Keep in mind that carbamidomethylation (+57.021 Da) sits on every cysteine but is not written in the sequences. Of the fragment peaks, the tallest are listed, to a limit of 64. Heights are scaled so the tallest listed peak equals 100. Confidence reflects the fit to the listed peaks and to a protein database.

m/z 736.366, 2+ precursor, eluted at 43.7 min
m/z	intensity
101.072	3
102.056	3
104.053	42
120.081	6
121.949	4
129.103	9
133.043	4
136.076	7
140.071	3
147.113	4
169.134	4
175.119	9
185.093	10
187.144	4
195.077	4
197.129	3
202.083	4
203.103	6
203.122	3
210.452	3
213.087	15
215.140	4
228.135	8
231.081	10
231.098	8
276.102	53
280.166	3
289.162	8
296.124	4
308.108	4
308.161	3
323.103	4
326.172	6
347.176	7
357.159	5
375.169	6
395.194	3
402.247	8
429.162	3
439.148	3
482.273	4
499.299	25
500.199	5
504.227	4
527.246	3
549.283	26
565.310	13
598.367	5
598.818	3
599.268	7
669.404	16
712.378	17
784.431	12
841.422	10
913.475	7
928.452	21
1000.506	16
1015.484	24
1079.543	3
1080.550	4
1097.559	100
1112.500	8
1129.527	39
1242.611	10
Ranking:
1. SGMVPSEDAVPNIR, probability 99%
PTMs: none; Calculated monoisotopic mass: 1470.7137 Da; Bond coverage: 10 of 13; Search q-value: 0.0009; Source protein: Uncharacterized protein LOC116287108 (LOC116287108, A0A6P8HA61); Observed mass: 1470.717 Da; Order not shown by the fragments: S1-M3, N12-I13
What each peak is:
| m/z | ion |
|---|---|
| 102.056 | E immonium |
| 104.053 | M immonium |
| 169.134 | int(VP-CO) |
| 175.119 | y1 |
| 185.093 | int(PS) |
| 197.129 | int(VP) |
| 228.135 | int(NI) |
| 276.102 | b3 |
| 347.176 | a4 |
| 357.159 | b4-H2O |
| 375.169 | b4 |
| 402.247 | y3 |
| 429.162 | int(PSED) |
| 482.273 | y4-NH3 |
| 499.299 | y4 |
| 500.199 | int(PSEDA) |
| 549.283 | y10^2 |
| 598.367 | y5 |
| 598.818 | y11^2 |
| 599.268 | int(PSEDAV) |
| 669.404 | y6 |
| 784.431 | y7 |
| 913.475 | y8 |
| 1000.506 | y9 |
| 1079.543 | y10-H2O |
| 1080.550 | y10-H2O 13C |
| 1097.559 | y10 |

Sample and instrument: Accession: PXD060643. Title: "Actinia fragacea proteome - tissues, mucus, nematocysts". Species sampled: Actinia fragacea. The sample: extract: SDT buffer protein extract, trypsin digest. The digest was prepared with trypsin. Acquisition details: instrument Q Exactive HF, fragmentation HCD.